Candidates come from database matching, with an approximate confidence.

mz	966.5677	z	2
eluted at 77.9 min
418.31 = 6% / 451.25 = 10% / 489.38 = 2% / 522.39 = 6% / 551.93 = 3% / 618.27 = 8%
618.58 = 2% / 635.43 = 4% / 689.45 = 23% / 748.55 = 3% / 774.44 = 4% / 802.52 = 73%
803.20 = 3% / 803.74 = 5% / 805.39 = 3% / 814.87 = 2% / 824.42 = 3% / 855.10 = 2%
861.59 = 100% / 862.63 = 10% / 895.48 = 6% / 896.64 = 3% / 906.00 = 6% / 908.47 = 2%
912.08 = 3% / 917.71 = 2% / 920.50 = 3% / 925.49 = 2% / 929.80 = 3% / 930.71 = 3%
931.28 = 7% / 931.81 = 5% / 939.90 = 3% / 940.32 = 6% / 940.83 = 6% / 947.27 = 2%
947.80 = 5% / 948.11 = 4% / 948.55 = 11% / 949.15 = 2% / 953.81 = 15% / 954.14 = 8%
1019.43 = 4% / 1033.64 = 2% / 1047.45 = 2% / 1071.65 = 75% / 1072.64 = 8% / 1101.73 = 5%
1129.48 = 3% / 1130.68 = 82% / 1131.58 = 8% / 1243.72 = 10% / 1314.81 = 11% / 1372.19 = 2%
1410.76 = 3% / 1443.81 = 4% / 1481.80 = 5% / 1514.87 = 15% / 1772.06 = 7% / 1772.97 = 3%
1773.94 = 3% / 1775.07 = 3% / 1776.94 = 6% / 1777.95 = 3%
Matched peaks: y5 = 861.59; y8 = 1130.68; b8 = 1071.65; b5 = 802.52; b4 = 689.45; y12 = 1514.87; y10 = 1314.81; y9 = 1243.72; y1 = 451.25; y5 M+1 = 862.63; b3 = 618.27; y8 M+1 = 1131.58; b8 M+1 = 1072.64; b1 = 418.31; y2 = 522.39; b12 = 1481.80; a5 = 774.44; y3 = 635.43; y11 = 1443.81; b11 = 1410.76; y7 = 1033.64; b2 = 489.38
Peptide: (tmtpro)-IAEALPGDPELAK(tmtpro)
Certainty: 99%
Formula: C75[13C]14H148N16[15N]4O26; Calculated monoisotopic mass: 1931.1225 Da; Precursor mass error: -0.8 ppm; Share of listed intensity explained: 73%; Backbone bonds with an ion: 10 of 12; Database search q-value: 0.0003; Taxon: Streptomyces formicae; Neutral mass: 1931.121 Da; Order not fixed by the main ion series: G7-D8, P9-E10

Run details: Species: Streptomyces formicae. Experimental condition: material: whole-cell biomass; medium: SFM agar; time: 5 days growth. Proteins were digested with trypsin. Instrument: Orbitrap Eclipse; fragmentation: CID. Fragment tolerance: 0.5 m/z.